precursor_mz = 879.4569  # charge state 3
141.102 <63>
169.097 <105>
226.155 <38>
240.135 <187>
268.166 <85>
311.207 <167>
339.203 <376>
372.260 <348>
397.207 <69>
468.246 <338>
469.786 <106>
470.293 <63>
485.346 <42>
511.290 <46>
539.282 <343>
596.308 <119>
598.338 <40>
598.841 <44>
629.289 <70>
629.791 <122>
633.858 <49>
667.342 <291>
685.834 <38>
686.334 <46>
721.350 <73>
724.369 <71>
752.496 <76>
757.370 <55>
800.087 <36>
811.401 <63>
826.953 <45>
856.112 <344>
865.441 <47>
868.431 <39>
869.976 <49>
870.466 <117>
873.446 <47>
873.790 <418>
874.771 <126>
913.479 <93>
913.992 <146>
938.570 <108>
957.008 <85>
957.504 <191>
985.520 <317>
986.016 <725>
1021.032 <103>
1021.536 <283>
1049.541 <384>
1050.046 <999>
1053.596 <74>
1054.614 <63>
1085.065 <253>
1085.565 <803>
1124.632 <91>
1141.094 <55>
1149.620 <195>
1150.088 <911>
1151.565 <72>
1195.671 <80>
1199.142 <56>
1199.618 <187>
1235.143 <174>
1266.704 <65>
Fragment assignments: 372.260 -> y3, 485.346 -> y4, 752.496 -> y7, 938.570 -> y9, 469.786 -> y9++, 1053.596 -> y10, 1124.632 -> y11, 1195.671 -> y12, 598.338 -> y12++, 1266.704 -> y13, 633.858 -> y13++, 869.976 -> y18++, 913.479 -> y19++, 957.008 -> y20++, 985.520 -> y21++, 1021.032 -> y22++, 1049.541 -> y23++, 1085.065 -> y24++, 169.097 -> b2, 240.135 -> b3, 339.203 -> b4, 468.246 -> b5, 539.282 -> b6, 596.308 -> b7, 667.342 -> b8, 724.369 -> b9, 811.401 -> b10, 141.102 -> a2, 311.207 -> a4, 511.290 -> a6, 873.446 -> p-H2O+++, 873.790 -> p-NH3+++, 226.155 -> int. PK, 268.166 -> int. PAV, 397.207 -> int. PAVE, 598.841 -> y12++ M+1, 957.504 -> y20++ M+1, 986.016 -> y21++ M+1
Top candidate: APAVEAGAGSSSSQGLAAADGEGPLLPKK, almost certain
Modified residues: none | Chemical formula: C112H186N32O41 | Theoretical neutral mass: 2635.3453 Da | Error: +1.3 ppm | Explained intensity: 54% | Cleavages seen: 18 of 28 | Neutral mass: 2635.349 Da

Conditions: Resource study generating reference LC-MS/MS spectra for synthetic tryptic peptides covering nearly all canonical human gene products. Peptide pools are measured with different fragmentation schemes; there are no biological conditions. Conditions of this sample: run type: standard. Fragmentation was done with HCD. Origin: chemical peptide synthesis.